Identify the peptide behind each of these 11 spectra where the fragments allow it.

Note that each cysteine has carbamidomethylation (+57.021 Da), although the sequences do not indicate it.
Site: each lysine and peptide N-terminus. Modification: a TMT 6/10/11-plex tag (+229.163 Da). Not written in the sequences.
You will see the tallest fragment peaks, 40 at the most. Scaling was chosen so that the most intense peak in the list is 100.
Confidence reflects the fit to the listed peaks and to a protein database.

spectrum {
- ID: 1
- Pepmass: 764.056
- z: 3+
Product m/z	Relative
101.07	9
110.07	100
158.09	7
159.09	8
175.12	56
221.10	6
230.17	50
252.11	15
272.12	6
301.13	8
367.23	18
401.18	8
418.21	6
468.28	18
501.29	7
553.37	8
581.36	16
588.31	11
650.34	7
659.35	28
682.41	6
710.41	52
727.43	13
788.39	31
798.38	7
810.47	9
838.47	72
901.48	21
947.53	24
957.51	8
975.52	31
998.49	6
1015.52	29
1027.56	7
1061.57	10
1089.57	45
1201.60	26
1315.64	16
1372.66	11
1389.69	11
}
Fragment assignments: imm(Q) 101.07 | imm(H) 110.07 | y1-NH3 158.09 | imm(W) 159.09 | y1 175.12 | cleaved tag 230.17 | HN internal 252.11 | NW internal 301.13 | b1 367.23 | y3-NH3 401.18 | y3 418.21 | b2 468.28 | a3 553.37 | b3 581.36 | y5 588.31 | y6 659.35 | a4 682.41 | b4 710.41 | y7 788.39 | a5 810.47 | b5 838.47 | y8 901.48 | a6 947.53 | b6-H2O 957.51 | b6 975.52 | y9-NH3 998.49 | y9 1015.52 | a7 1061.57 | b7 1089.57 | y10 1201.60 | y11 1315.64 | b9-NH3 1372.66 | b9 1389.69
Sequences that fit:
  HTLEQHNWNIEAAVQDR | 0.99
Theoretical neutral mass: 2289.1453 Da
Intensity explained: 94%
Bonds covered: 14 of 16
From protein: FAS-associated factor 2 (FAF2, Q96CS3)

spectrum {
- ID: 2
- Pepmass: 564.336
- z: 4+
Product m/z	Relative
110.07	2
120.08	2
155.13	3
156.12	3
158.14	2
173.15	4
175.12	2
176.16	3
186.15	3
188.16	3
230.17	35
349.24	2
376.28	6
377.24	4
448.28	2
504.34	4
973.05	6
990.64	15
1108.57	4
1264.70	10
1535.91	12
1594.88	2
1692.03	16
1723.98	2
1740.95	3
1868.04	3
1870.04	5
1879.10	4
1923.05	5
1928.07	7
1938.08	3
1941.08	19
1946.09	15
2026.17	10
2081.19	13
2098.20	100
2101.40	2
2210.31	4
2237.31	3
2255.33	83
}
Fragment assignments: imm(F) 120.08 | cleaved tag 230.17 | a1 349.24 | y1 376.28 | b1 377.24 | b2 448.28 | y2 504.34 | y4 990.64 | b7 1264.70 | y8 1692.03
Sequences that fit:
  FADTQKDKEQK | 0.90
Theoretical neutral mass: 2253.3140 Da
Intensity explained: 23%
Bonds covered: 6 of 10
From protein: CUGBP Elav-like family member 1 (CELF1, Q92879)

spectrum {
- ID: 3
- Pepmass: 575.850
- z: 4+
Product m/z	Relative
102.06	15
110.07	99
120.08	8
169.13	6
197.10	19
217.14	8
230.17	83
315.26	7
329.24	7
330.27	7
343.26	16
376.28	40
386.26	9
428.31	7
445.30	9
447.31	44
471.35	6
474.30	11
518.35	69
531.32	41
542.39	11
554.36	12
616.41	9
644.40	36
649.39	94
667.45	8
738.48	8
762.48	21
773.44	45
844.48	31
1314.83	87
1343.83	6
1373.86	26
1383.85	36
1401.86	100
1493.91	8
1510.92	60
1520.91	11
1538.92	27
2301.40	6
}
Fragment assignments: imm(E) 102.06 | imm(H) 110.07 | cleaved tag 230.17 | a1 315.26 | b1 343.26 | y1 376.28 | KS internal 445.30 | y2 447.31 | LK internal 471.35 | b2 474.30 | y3 518.35 | b3 531.32 | ALK internal 542.39 | a4 616.41 | b4 644.40 | y4 649.39 | y5 762.48 | b5 773.44 | b6 844.48 | b8 1314.83 | y8 1343.83 | a9 1373.86 | b9-H2O 1383.85 | b9 1401.86 | y10-NH3 1510.92 | b10-H2O 1520.91 | b10 1538.92
Sequences that fit:
  LMGLEALKSHIMAAK | 0.99
Theoretical neutral mass: 2299.3729 Da
Intensity explained: 90%
Bonds covered: 14 of 14
From protein: T-complex protein 1 subunit epsilon (CCT5, P48643)

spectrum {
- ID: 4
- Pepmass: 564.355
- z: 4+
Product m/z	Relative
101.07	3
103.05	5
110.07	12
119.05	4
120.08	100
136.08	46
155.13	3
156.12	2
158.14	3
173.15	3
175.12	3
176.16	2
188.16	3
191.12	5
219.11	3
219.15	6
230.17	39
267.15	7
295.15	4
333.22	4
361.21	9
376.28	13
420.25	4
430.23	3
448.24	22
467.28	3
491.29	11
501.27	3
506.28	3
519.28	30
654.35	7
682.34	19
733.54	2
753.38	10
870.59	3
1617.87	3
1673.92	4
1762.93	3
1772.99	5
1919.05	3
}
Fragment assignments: imm(F) 120.08 | cleaved tag 230.17 | y1 376.28 | b2 506.28
Sequences that fit:
  FEVVPSKFKEK | 0.60
  none of these | 0.40

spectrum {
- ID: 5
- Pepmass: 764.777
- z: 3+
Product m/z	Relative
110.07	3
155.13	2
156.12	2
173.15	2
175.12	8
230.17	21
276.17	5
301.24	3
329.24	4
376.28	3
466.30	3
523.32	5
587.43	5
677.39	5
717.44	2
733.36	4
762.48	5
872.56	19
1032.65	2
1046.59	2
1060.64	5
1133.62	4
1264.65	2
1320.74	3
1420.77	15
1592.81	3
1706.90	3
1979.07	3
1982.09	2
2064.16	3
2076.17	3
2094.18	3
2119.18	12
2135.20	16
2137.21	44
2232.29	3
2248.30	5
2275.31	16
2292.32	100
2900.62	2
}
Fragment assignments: y1 175.12 | cleaved tag 230.17 | b1 587.43 | b4 872.56 | a6 1032.65 | y6 1046.59 | b6 1060.64 | y7 1133.62 | y10 1420.77 | y12 1592.81 | precursor 2292.32
Sequences that fit:
  KIGDTSVSYKYTSR | 0.98
Theoretical neutral mass: 2291.3094 Da
Intensity explained: 52%
Bonds covered: 7 of 13
From protein: Lamin-B1 (LMNB1, P20700)

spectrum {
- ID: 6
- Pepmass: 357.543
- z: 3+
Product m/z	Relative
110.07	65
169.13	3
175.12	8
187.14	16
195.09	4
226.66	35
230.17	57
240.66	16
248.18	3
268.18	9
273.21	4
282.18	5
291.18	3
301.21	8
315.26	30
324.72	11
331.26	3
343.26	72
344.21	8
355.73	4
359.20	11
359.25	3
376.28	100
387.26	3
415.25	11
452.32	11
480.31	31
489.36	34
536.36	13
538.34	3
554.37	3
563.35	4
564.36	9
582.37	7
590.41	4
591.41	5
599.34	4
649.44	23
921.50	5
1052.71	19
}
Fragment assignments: y1 175.12 | cleaved tag 230.17 | b1 344.21 | y3 359.20 | a2 387.26 | b2 415.25 | b4 599.34
Sequences that fit:
  NAPSLPSR | 0.90
Theoretical neutral mass: 1069.6083 Da
Intensity explained: 15%
Bonds covered: 5 of 7
From protein: PALM2-AKAP2 fusion protein (PALM2AKAP2, Q9Y2D5)

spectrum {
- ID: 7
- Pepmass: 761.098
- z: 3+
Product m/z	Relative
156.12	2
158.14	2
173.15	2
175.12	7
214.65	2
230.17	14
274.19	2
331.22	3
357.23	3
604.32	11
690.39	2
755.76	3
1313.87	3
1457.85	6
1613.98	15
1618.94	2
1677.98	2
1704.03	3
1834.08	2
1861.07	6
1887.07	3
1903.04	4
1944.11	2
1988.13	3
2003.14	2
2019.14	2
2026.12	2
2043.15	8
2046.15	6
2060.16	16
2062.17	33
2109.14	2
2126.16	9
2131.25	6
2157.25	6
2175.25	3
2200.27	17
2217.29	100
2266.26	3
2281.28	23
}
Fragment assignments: y1 175.12 | cleaved tag 230.17 | y2 274.19 | b1 331.22 | y3-CH4SO 357.23 | b4 604.32 | y7-CH4SO 1313.87 | y10-CH4SO 1613.98 | b9 1618.94 | y10 1677.98 | b11 1861.07 | y13-CH4SO 1887.07 | b12-CH4SO 1944.11 | precursor 2281.28
Sequences that fit:
  TSADGNEKKIEM(ox)VR | 0.90
Theoretical neutral mass: 2280.2716 Da
Intensity explained: 28%
Bonds covered: 6 of 13
From protein: 14-3-3 protein gamma (YWHAG, P61981)

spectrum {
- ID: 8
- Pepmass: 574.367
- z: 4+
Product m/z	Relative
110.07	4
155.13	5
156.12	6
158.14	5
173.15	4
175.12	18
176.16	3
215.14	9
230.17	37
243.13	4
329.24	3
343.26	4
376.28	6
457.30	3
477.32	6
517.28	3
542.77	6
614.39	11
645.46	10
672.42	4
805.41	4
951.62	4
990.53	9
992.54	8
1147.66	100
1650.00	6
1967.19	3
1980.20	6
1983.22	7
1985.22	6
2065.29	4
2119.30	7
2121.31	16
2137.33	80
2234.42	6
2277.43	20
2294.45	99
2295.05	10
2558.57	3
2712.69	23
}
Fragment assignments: imm(H) 110.07 | y1 175.12 | cleaved tag 230.17 | b1 329.24 | b2 457.30 | y3 645.46 | y7^2 672.42 | b4 951.62 | b8 1650.00 | precursor 2294.45
Sequences that fit:
  VQHKPKEDKLR | 0.90
Theoretical neutral mass: 2293.4406 Da
Intensity explained: 33%
Bonds covered: 5 of 10
From protein: 1-phosphatidylinositol 4,5-bisphosphate phosphodiesterase delta-1 (PLCD1, P51178)

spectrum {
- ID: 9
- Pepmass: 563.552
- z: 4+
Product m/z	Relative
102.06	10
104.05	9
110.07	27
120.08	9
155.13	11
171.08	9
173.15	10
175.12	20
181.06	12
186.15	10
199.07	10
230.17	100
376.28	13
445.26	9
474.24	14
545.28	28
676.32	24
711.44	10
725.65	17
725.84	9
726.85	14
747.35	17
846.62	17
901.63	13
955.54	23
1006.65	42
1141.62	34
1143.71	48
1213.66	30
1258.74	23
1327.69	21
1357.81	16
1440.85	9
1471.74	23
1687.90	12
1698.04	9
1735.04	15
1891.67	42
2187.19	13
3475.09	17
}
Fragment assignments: imm(E) 102.06 | imm(M) 104.05 | imm(H) 110.07 | cleaved tag 230.17 | y1 376.28 | b2 474.24 | b3 545.28 | b4 676.32 | b5 747.35 | y3 846.62 | y4 1006.65 | y5 1143.71 | y6 1258.74 | y7 1357.81 | y8-CH4SO 1440.85
Sequences that fit:
  EDAMAM(ox)VDHCLKK | 0.99
Theoretical neutral mass: 2250.1779 Da
Intensity explained: 50%
Bonds covered: 10 of 12
From protein: Matrin-3 (MATR3, P43243)

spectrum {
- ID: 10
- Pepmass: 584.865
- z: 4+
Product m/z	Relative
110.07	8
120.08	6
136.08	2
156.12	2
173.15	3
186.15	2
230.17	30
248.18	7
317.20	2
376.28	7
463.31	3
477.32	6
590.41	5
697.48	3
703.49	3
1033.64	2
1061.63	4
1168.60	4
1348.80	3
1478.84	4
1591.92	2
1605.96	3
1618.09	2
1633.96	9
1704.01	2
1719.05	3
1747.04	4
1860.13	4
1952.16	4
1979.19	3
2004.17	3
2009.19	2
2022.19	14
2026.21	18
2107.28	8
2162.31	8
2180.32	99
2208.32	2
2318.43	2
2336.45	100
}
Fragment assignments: cleaved tag 230.17 | b1 317.20 | y1 376.28 | y2 477.32 | y3 590.41 | y4 703.49 | a8 1605.96 | y8 1618.09 | b8 1633.96 | a9 1719.05 | b9 1747.04 | b10 1860.13 | precursor 2336.45
Sequences that fit:
  SLCEKAKEILTK | 0.90
Theoretical neutral mass: 2335.4320 Da
Intensity explained: 45%
Bonds covered: 6 of 11
From protein: Serine/threonine-protein phosphatase 2A catalytic subunit alpha isoform (PPP2CA, P67775)

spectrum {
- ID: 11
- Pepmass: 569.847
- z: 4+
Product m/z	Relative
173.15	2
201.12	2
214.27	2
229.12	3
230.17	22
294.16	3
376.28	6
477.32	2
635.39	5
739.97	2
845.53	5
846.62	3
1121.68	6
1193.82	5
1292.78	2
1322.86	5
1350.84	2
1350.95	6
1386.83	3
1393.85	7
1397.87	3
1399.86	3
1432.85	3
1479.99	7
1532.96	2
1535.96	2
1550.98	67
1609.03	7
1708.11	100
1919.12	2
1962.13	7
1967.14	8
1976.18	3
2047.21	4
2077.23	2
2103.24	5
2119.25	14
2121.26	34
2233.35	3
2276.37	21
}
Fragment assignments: cleaved tag 230.17 | y1 376.28 | y2 477.32 | y4 635.39 | y6 845.53 | b7 1121.68 | y15 1976.18 | precursor 2276.37
Sequences that fit:
  AAGFKTSPGRPLGTTK | 0.90
Theoretical neutral mass: 2275.3621 Da
Intensity explained: 18%
Bonds covered: 6 of 15
From protein: UPF0461 protein C5orf24 (C5orf24, Q7Z6I8)

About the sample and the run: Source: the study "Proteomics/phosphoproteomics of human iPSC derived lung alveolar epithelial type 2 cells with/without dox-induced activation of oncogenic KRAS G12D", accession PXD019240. Sample organism: Homo sapiens. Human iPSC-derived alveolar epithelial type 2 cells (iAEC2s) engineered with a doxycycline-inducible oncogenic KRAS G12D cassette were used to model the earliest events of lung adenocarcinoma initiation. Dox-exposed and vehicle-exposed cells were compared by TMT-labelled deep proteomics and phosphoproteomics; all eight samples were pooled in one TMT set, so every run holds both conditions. The sample was digested using trypsin. Instrument for these spectra: Q Exactive HF-X. Processing: isotope clusters collapsed and converted to charge 1; other peaks left as measured.